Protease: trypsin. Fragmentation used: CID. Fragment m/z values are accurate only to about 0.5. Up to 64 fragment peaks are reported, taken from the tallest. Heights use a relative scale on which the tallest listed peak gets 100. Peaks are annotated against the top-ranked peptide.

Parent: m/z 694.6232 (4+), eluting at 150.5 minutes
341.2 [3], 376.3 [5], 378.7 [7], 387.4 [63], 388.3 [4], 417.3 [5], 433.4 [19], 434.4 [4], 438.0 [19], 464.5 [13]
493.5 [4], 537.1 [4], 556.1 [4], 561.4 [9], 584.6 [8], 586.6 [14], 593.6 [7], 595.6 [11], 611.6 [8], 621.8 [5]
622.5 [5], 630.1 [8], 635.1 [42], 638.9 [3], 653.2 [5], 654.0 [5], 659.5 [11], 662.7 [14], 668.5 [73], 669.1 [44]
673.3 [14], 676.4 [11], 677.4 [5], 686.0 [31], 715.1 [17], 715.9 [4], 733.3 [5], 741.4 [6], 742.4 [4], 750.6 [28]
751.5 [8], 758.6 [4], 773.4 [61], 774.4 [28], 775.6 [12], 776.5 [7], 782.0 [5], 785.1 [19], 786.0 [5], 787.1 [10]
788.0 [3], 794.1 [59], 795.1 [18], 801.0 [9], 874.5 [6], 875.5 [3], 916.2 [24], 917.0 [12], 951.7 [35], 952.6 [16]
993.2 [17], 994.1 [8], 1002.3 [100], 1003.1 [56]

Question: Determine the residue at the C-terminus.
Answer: Lysine, K.

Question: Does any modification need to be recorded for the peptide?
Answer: Affirmative: a TMT 6/10/11-plex tag on the N-terminus and a TMT 6/10/11-plex tag on K22.

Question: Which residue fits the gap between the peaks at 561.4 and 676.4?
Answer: For a gap of 115.0, the match is aspartate (D), with residue mass 115.0.

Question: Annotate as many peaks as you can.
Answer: 376.3 = y1 +K(+229.16); 433.4 = y2 +G; 561.4 = y3 +Q; 676.4 = y4 +D; 773.4 = y5 +P; 387.4 = y5++; 874.5 = y6 +T; 438.0 = y6++; 595.6 = y9++ +PFA; 741.4 = b5; 715.1 = b11++; 750.6 = b12++ +A; 794.1 = b13++ +S; 916.2 = b15++ +PF; 951.7 = b16++ +A; 1002.3 = b17++ +T; 785.1 = b13-H2O++; 993.2 = b17-H2O++; 434.4 = y2 M+1; 677.4 = y4 M+1; 774.4 = y5 M+1; 875.5 = y6 M+1

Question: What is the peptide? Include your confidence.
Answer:
- (+229.16)-AVFGHPFSLGWASPFATPDQGK(+229.16) (confidence 0.99)